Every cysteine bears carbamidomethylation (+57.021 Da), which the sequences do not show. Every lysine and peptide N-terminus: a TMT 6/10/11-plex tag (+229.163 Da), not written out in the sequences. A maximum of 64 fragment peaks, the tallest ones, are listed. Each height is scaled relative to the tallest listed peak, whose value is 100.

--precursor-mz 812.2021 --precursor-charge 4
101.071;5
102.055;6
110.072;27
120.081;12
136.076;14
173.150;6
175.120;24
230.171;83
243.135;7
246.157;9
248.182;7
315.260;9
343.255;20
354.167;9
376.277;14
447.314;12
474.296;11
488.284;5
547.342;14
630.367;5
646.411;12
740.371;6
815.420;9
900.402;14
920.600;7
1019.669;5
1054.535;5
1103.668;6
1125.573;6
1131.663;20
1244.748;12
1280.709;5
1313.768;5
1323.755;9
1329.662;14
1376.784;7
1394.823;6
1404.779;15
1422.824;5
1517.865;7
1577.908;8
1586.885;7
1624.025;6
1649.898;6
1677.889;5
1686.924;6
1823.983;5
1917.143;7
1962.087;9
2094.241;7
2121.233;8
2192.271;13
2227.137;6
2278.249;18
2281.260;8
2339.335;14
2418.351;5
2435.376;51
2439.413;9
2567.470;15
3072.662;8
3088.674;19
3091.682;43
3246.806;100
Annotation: 175.120 -> y1, 1054.535 -> y8, 1125.573 -> y9, 1329.662 -> y11, 1686.924 -> y12, 1823.983 -> y13, 2227.137 -> y17, 920.600 -> b4, 1019.669 -> b5, 1323.755 -> b8, 1422.824 -> b9, 1917.143 -> b11, 2121.233 -> b13, 2192.271 -> b14, 2339.335 -> b15, 1394.823 -> a9, 101.071 -> imm(Q), 102.055 -> imm(E), 110.072 -> imm(H), 120.081 -> imm(F), 136.076 -> imm(Y), 230.171 -> whole tag
Leading candidate: YGKIVGCSVHKGFAFVQYVNER
Probability correct: 90%
PTMs: only the fixed ones | Formula: C141[13C]12H236N35[15N]3O37S | Calculated monoisotopic mass: 3244.7788 Da | Cleavages seen: 10 of 21 | Protein match: Heterogeneous nuclear ribonucleoproteins C1/C2 (HNRNPC, P07910) | Protein positions: 40-61 | Species: Homo sapiens | Order not shown by the fragments: Y1-I4, G6-S8, G12-F13, V16-E21

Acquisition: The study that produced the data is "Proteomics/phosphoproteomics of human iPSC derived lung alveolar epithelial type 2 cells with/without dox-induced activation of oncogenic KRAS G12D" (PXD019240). The sample derives from Homo sapiens. Enzyme used for proteolysis: trypsin. Instrument | Q Exactive HF-X. Note that fragments of known charge are reported as if singly charged.